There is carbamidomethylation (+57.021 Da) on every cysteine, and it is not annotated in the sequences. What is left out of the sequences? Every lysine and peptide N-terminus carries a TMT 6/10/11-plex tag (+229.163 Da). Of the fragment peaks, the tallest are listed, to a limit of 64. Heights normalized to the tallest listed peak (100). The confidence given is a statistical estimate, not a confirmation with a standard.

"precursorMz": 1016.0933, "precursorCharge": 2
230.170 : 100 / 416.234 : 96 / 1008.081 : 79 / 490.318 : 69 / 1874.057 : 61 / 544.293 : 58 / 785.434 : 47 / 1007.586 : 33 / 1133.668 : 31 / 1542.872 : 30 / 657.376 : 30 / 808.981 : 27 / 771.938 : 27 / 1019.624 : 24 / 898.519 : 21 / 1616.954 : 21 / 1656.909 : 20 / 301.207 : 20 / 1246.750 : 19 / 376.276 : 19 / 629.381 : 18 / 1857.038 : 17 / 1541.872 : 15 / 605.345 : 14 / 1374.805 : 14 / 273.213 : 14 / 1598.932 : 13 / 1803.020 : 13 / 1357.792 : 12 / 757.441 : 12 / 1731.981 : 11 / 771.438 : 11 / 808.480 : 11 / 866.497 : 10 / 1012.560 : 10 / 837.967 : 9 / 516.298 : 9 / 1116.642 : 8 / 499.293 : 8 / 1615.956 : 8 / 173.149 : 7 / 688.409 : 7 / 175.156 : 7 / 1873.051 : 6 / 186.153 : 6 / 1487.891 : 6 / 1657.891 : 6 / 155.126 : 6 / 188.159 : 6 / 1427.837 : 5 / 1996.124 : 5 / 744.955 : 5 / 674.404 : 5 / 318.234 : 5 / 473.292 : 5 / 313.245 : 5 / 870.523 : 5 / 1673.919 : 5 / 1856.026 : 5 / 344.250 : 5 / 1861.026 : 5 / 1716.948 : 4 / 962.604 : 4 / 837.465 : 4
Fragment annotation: 230.17 intact tag | 273.21 a1 | 301.21 b1 | 376.28 y1 | 416.23 b2 | 473.29 y2-NH3 | 490.32 y2 | 516.30 a3 | 544.29 b3 | 605.35 y3 | 629.38 a4 | 657.38 b4 | 757.44 a5 | 771.44 b10(2+) | 785.43 b5 | 808.48 y10(2+) | 870.52 a6 | 898.52 b6 | 962.60 y4 | 1007.59 parent-NH3(2+) | 1008.08 parent-NH3(2+)+i | 1012.56 b7 | 1019.62 y5 | 1116.64 y6-NH3 | 1133.67 y6 | 1246.75 y7 | 1357.79 y8-NH3 | 1374.81 y8 | 1487.89 y9 | 1541.87 b10 | 1598.93 y10-NH3 | 1615.96 y10
Top hit: ADQIQINGKDNK
ID confidence: firm
Next best: none found
Mods: only the fixed ones
Formula: C79[13C]12H154N21[15N]3O27
Share of listed intensity explained: 70%
Cleavages seen: 11 of 11
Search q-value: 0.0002
Observed mass: 2030.172 Da
Order not fixed by the main ion series: none

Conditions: The sample analysed here came from Staphylococcus aureus. Cells or lysate treated with ticagrelor doses, heated across a temperature range; soluble protein collected, processed by modified SP3, trypsin-digested, TMT-labelled, analysed by shotgun LC-MS/MS on a Q Exactive Orbitrap. Sample details: tmt mix: ticagrelor doses and temperatures (2D thermal proteome profiling). The digestion used trypsin. Analysis was carried out on Q Exactive.